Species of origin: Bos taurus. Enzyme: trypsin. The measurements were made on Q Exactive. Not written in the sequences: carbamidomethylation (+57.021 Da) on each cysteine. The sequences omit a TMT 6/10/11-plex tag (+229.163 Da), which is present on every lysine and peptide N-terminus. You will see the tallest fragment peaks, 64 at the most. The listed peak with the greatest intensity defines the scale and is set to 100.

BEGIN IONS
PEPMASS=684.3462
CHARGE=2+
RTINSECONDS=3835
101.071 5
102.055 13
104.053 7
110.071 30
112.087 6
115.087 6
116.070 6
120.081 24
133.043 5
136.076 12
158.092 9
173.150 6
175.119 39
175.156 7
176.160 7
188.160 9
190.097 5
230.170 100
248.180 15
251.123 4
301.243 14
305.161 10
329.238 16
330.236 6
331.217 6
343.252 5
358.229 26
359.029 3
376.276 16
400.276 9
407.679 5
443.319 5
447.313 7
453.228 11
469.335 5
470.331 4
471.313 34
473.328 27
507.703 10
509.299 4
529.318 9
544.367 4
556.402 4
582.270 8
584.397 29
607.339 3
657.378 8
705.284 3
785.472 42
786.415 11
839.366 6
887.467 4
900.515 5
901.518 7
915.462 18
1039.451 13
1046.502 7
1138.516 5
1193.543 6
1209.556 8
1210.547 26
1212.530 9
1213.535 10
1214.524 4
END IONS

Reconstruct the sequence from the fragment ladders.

The precursor's neutral mass is 1366.678 Da, given m/z 684.3462 and charge 2+.

We read the y series from the C-terminus, starting from water plus a proton (19.018):
y1 175.119: +156.101 = R
y3 453.228: +278.109 = a gap that may be D + Y, or F + M (this step gives no order)
y4 582.270: +129.042 = E
y6 839.366: +257.096 = a gap that may be C(+57.02) + P, or E + Q (this step gives no order)
y8 1039.451: +200.085 = a gap that may be A + E (this step gives no order)
Whole peptide (MH+) minus the last y ion: 328.23 = V with the terminal +229.16

b ladder, starting at 1.007 for a proton, read from the N-terminus:
b1 329.238: +328.231 = V with the terminal +229.16
b2 400.276: +71.038 = A
b3 529.318: +129.042 = E
b4 657.378: +128.060 = Q
b5 786.415: +129.037 = E
b6 915.462: +129.047 = E
b7 1046.502: +131.040 = M
Difference between MH+ less water and the last b ion: 303.17 = a gap that may be F + R (this step gives no order)

Joining the ladders at b 1046.502 and y 175.119: 147.07 = F

Matched peptide: VAEQEEMFR. Calculated mass: 1366.675 Da.

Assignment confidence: 99%
Explained peaks: 101.071 Imm-Q; 102.055 Imm-E; 104.053 Imm-M; 112.087 Imm-R-NH3; 120.081 Imm-F; 158.092 y1-NH3+; 175.119 y1+; 230.170 whole tag; 301.243 a1+; 305.161 y2-NH3+; 329.238 b1+; 400.276 b2+; 453.228 y3+; 529.318 b3+; 582.270 y4+; 657.378 b4+; 786.415 b5+; 839.366 y6+; 887.467 a6+; 915.462 b6+; 1039.451 y8+; 1046.502 b7+